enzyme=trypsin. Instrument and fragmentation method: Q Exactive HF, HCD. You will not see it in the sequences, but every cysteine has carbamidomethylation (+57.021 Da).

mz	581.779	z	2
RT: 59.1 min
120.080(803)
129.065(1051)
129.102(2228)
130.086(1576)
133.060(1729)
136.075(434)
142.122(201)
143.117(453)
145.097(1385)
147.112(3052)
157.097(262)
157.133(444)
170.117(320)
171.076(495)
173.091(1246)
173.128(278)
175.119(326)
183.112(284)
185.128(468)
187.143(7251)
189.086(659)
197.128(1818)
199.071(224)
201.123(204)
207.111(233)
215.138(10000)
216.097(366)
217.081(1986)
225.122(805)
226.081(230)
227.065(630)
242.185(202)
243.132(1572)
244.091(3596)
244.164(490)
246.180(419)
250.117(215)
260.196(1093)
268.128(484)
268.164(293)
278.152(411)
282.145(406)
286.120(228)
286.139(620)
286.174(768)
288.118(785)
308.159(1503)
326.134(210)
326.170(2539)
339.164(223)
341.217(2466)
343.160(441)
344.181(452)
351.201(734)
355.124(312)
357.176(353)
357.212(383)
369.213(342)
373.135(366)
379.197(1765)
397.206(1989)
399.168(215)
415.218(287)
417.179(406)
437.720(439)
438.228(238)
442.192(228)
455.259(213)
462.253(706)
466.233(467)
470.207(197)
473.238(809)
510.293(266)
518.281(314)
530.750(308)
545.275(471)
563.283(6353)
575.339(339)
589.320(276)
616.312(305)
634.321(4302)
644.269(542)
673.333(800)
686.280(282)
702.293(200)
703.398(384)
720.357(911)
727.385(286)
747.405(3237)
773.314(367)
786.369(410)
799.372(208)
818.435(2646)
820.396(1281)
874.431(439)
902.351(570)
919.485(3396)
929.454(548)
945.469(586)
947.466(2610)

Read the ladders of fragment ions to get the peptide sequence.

The uncharged mass of the precursor at m/z 581.779 (2+) is 1161.543 Da.

Reading from the C-terminal end, the y series starts at water plus a proton (19.018):
y1 147.112: +128.094 = K
y2 244.164: +97.052 = P
y3 341.217: +97.053 = P
y4 455.259: +114.042 = N
y6 673.333: +218.074 = a gap that may be A + M(+15.99), or M + S (this step gives no order)
y7 820.396: +147.063 = F
From the last y ion to the whole peptide (MH+): 342.15 = residues left unassigned

b ladder, read from the N-terminal end, beginning with a proton (1.007):
b2 244.091: +243.084 = a gap that may be D + Q, or E + N, or G + W (this step gives no order)
b3 343.160: +99.069 = V

From these steps alone: {243.084}VF{218.074}NPPK.

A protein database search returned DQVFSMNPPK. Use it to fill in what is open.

The gap of 243.084 is DQ, calculated 243.086.
The gap of 218.074 is SM, calculated 218.073.
The whole peptide comes to 1161.549 Da, against 1161.543 measured.

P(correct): 0.99
Peak assignments:
y1 +K: 147.112
y2 +P: 244.164
y3 +P: 341.217
y4 +N: 455.259
y6 +SM: 673.333
y7 +F: 820.396
b2 +DQ: 244.091
b3 +V: 343.160
y1-H2O: 129.102
y1-NH3: 130.086
y4-NH3: 438.228
b2-H2O: 226.081
b2-NH3: 227.065
b3-NH3: 326.134
a2: 216.097
Imm-F: 120.080